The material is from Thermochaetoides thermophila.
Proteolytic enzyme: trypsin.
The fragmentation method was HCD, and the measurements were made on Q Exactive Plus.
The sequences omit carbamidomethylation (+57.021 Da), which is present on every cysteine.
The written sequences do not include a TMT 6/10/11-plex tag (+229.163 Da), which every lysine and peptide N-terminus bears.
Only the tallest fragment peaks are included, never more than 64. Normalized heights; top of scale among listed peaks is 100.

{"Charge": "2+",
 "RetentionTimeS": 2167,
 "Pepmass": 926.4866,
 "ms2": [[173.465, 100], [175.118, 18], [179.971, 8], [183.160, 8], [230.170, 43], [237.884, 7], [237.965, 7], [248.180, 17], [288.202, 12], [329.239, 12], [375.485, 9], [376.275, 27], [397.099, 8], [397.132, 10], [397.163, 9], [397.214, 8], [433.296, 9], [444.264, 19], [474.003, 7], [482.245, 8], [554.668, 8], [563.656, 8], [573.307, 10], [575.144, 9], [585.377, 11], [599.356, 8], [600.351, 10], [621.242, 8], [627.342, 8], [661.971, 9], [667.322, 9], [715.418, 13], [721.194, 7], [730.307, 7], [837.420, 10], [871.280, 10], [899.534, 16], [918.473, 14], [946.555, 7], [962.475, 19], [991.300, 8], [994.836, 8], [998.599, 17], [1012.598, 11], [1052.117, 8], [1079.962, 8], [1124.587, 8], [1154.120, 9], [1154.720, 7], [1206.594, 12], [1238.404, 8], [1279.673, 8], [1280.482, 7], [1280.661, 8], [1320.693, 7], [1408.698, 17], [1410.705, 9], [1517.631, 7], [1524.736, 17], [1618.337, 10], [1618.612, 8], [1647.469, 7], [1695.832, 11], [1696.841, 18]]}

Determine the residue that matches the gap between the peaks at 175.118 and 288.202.
A gap of 113.084 fits leucine or isoleucine (L/I), residue mass 113.084.

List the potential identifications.
  VDEFNQMLLNMIR 0.99

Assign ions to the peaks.
175.12	y1
230.17	whole tag
288.20	y2
329.24	b1
444.26	b2
573.31	b3
962.48	b6
1206.59	b8
1408.70	y11